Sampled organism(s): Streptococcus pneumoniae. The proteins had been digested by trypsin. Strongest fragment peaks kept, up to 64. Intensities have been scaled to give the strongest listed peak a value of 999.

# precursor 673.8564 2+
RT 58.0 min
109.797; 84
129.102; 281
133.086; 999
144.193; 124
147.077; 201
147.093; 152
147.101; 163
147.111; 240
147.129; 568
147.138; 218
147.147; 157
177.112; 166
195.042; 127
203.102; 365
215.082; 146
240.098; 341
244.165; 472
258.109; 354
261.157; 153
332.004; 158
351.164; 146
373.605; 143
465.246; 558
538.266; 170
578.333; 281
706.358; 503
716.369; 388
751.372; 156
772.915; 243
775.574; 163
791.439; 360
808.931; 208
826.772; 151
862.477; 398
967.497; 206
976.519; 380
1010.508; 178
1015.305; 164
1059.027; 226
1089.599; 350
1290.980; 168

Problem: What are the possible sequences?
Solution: EQLNANVIGFGGK, almost certain, 99%

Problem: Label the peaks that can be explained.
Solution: 147.111 y1+, 261.157 y3+, 465.246 y5+, 578.333 y6+, 791.439 y8+, 862.477 y9+, 976.519 y10+, 1089.599 y11+, 258.109 b2+, 129.102 y1-H2O+, 240.098 b2-H2O+, 538.266 b5-H2O+, 751.372 b7-H2O+

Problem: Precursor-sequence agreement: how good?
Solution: The expected m/z is 673.8568, making the error -0.6 ppm.

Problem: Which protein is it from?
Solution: Galactose-6-phosphate isomerase subunit LacB (lacB, Q97QL1), residues 97 to 109.